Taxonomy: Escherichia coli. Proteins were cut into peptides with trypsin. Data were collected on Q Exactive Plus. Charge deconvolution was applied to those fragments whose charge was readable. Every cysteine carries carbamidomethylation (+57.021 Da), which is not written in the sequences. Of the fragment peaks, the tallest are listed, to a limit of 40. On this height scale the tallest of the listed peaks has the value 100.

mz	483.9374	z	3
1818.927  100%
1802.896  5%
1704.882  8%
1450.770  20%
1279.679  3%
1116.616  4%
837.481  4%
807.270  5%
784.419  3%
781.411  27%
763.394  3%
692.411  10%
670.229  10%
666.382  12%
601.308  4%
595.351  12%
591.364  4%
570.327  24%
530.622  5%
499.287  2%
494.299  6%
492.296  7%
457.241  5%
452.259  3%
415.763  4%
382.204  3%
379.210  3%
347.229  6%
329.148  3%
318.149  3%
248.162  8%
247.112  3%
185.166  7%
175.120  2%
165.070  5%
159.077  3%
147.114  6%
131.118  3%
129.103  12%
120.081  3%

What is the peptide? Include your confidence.
LKEAGAVDATFVTK
Probability: 0.99

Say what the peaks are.
ion	m/z
y1+ +K	147.114
y2+ +T	248.162
y3+ +V	347.229
y4+ +F	494.299
y5+ +T	595.351
y6+ +A	666.382
y7+ +D	781.411
b5+	499.287
b6+ +A	570.327
b8+ +VD	784.419
y1-H2O+	129.103
y7-H2O+	763.394
y7-H2O++	382.204
EAGA internal	329.148
F immonium	120.081